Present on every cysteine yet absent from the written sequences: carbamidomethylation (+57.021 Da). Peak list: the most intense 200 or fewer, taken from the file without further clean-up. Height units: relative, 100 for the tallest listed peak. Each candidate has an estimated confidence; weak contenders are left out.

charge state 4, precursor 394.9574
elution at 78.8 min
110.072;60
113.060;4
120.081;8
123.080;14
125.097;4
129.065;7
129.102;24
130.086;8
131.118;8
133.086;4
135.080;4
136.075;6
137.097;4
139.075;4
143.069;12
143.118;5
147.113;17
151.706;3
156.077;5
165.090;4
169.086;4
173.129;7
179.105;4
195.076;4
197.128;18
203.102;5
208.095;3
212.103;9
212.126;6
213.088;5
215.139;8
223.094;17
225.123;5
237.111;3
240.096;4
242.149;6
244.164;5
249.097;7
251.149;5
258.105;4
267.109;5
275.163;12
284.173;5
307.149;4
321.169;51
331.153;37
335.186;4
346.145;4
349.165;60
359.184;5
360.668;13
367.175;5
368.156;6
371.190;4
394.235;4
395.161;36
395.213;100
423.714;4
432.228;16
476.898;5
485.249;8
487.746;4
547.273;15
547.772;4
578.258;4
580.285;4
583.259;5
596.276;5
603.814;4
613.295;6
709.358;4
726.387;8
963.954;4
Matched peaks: imm. H = 110.072; y(1)-H2O = 129.102; y(1)-NH3 = 130.086; y(1) = 147.113; b(2)-NH3 = 225.123; b(2) = 242.149; y(2) = 284.173; internal TEH = 368.156; b(3) = 371.190; y(7)-NH3++ = 423.714; y(7)++ = 432.228; y(4) = 485.249; y(8)-H2O++ = 487.746; y(9)++ = 547.273; y(9)++ iso1 = 547.772; y(5)-NH3 = 596.276; y(10)++ = 603.814; y(5) = 613.295; y(6)-NH3 = 709.358; y(6) = 726.387
Leading candidate: IQELTEHLQSNHK (0.99)
Chemical formula: C67H109N21O23
Matched intensity: 27%
Cleavages seen: 9 of 12
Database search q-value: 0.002
Observed mass: 1575.800 Da
Stretches of unproven order: I1-Q2, T5-E6, S10-N11

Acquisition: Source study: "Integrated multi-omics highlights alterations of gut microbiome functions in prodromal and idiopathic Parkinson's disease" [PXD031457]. Experimental condition: organism: human gut metagenome; material: feces; clinical group: idiopathic REM sleep behaviour disorder. Protease: trypsin. Which instrument? Q Exactive HF.